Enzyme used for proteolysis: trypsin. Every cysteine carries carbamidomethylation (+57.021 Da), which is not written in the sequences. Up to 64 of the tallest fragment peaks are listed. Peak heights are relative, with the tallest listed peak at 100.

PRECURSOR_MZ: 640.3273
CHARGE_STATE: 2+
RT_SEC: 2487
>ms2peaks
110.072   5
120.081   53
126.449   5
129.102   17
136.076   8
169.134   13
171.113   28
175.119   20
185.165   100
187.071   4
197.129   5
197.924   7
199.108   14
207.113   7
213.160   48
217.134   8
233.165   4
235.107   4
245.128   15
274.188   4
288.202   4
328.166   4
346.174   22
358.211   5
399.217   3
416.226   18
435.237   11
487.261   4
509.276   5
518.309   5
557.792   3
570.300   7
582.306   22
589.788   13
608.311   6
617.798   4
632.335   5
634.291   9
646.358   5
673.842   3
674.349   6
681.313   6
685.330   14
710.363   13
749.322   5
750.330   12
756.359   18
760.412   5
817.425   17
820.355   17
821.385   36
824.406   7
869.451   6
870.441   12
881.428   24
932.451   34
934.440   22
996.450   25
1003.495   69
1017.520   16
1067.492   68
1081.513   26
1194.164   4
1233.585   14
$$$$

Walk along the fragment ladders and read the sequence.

Precursor neutral mass is 1278.640 Da (m/z 640.3273, charge state 2+).

y ladder from the C-terminus, baseline water + proton = 19.018:
y1 175.119: +156.101 = R
y2 288.202: +113.083 = L/I
y3 435.237: +147.035 = M(+15.99)
y4 582.306: +147.069 = F
y5 710.363: +128.057 = Q
y6 824.406: +114.043 = N
y7 881.428: +57.022 = G
y8 996.450: +115.022 = D
y9 1067.492: +71.042 = A
End of the y ladder to MH+: 212.16 = a gap, perhaps L/I + V

Sequence with mass gaps: [gap 212.16]ADGNQFM(+15.99)LR. L stands for leucine or isoleucine, which have the same mass.

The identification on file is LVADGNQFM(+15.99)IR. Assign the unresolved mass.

212.16: LV, 212.152 by calculation
Peptide mass: 1278.639 Da (calculated).

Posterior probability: 99%
Fragment annotation: 120.081: imm(F), 171.113: int(VA), 175.119: y1, 185.165: a2, 187.071: int(AD), 213.160: b2, 288.202: y2, 435.237: y3, 518.309: y4-CH4SO, 582.306: y4, 681.313: b7-NH3, 710.363: y5, 760.412: y6-CH4SO, 817.425: y7-CH4SO, 824.406: y6, 881.428: y7, 932.451: y8-CH4SO, 996.450: y8, 1003.495: y9-CH4SO, 1067.492: y9